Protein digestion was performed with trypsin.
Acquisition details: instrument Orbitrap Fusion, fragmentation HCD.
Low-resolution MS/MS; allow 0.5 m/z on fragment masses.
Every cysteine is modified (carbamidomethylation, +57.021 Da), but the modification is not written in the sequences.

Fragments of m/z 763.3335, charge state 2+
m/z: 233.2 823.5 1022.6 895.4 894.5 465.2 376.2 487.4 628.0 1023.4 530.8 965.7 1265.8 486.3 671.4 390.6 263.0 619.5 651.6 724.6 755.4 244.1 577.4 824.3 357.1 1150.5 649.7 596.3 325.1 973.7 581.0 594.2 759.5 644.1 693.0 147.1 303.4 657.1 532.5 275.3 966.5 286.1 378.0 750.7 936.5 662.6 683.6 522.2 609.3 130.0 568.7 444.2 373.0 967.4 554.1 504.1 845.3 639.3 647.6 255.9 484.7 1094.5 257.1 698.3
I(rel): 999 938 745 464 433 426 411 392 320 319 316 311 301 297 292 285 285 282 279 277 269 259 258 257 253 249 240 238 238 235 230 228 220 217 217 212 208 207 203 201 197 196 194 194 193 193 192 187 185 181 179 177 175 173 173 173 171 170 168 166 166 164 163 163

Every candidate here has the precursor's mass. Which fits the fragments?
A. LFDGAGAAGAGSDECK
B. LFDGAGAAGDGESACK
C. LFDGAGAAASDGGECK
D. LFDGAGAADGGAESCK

Choose B, LFDGAGAAGDGESACK.

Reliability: confident
Matched peaks:
147.1: y1
233.2: a2
376.2: b3
465.2: y4
486.3: b5-H2O
577.4: y5-NH3
594.2: y5
651.6: y6
823.5: y8
894.5: y9
965.7: y10
1022.6: y11
1023.4: y11 13C
1150.5: y13
1265.8: y14